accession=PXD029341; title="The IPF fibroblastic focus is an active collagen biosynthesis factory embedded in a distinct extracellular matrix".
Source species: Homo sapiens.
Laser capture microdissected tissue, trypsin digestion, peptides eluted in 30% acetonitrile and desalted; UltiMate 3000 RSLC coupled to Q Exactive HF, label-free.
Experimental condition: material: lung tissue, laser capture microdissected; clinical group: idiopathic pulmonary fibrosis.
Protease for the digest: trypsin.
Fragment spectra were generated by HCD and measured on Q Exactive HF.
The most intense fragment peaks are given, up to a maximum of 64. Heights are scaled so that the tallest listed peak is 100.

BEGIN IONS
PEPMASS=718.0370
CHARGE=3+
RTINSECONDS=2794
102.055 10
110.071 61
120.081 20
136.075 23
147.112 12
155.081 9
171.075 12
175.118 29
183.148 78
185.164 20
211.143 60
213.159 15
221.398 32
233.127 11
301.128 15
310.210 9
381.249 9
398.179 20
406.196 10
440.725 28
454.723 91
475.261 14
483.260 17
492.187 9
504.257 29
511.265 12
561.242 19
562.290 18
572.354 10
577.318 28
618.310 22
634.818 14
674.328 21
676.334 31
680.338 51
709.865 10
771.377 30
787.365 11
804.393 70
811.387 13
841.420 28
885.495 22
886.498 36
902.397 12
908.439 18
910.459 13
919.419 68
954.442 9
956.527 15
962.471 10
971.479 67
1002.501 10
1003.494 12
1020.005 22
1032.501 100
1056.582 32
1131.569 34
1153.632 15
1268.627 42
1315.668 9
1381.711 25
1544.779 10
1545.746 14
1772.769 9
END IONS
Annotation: 1032.501 y9; 183.148 a2; 804.393 y7; 919.419 y8; 971.479 y16 2+; 110.071 imm(H); 211.143 b2; 680.338 y17 3+; 1268.627 y11; 1131.569 y10; 676.334 y6; 771.377 b6; 175.118 y1; 841.420 y14 2+; 1381.711 y12; 136.075 imm(Y); 1020.005 y17 2+; 674.328 int PYHYI; 185.164 int VL-CO; 398.179 int PYH; 561.242 int PYHY; 562.290 y5; 301.128 int YH; 213.159 int VL; 634.818 y11 2+; 475.261 y4; 811.387 int PYHYIH; 511.265 b8 2+; 902.397 y8-NH3; 787.365 y7-NH3; 962.471 y16-H2O 2+; 1544.779 y13
Top candidate: IPPYHYIHVLDQNSNVSR (99%)
Formula: C97H146N28O28 | Precursor mass error: +1.4 ppm | Bond coverage: 14 of 17 | Taxon: Homo sapiens | Measured neutral mass: 2151.089 Da | Residues the ladder does not order: P3-Y4, N15-S17